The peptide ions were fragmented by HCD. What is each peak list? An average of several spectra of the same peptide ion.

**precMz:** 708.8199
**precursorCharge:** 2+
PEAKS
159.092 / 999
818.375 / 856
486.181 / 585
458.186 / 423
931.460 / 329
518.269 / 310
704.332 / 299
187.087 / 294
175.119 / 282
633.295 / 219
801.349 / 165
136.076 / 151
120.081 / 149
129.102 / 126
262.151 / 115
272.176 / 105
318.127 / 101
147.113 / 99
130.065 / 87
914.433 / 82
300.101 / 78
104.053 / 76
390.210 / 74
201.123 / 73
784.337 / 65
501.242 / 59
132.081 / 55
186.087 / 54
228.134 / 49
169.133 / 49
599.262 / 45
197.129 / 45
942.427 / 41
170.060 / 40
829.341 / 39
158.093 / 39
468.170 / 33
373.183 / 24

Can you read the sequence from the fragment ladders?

For the precursor at m/z 708.8199 in charge state 2+, the neutral mass is 1415.625 Da.

With water plus a proton (19.018) as the starting point, the y ladder from the C-terminus reads:
y1 175.119: +156.101 = R
y2 262.151: +87.032 = S
y3 390.210: +128.059 = Q
y4 518.269: +128.059 = Q
y5 633.295: +115.026 = D
y6 704.332: +71.037 = A
y7 818.375: +114.043 = N
y8 931.460: +113.085 = L/I
Going from the last y ion to the whole peptide (MH+): 485.17 = a gap, not read here

b ladder as read from the N-terminus, with a proton (1.007) as the base:
b 300.101: +299.094 = a gap, not read here
b 486.181: +186.080 = W
b 599.262: +113.081 = L/I

From these steps alone: (299.094 Da)WLNADQQSR. L is written for L/I.

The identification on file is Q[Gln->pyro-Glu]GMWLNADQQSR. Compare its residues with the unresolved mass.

299.094 Da is Q[Gln->pyro-Glu]GM, whose residues add up to 299.094.
The peptide's calculated mass is 1415.625 Da.

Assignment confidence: 99%
Peaks accounted for: 104.053 imm M | 158.093 y_1-NH3 | 159.092 imm W | 175.119 y_1 | 186.087 NA internal | 228.134 LN internal | 262.151 y_2 | 300.101 b_3 | 318.127 MW internal | 373.183 y_3-NH3 | 390.210 y_3 | 458.186 a_4 | 468.170 b_4-H2O | 486.181 b_4 | 501.242 y_4-NH3 | 518.269 y_4 | 599.262 b_5 | 633.295 y_5 | 704.332 y_6 | 801.349 y_7-NH3 | 818.375 y_7 | 914.433 y_8-NH3 | 931.460 y_8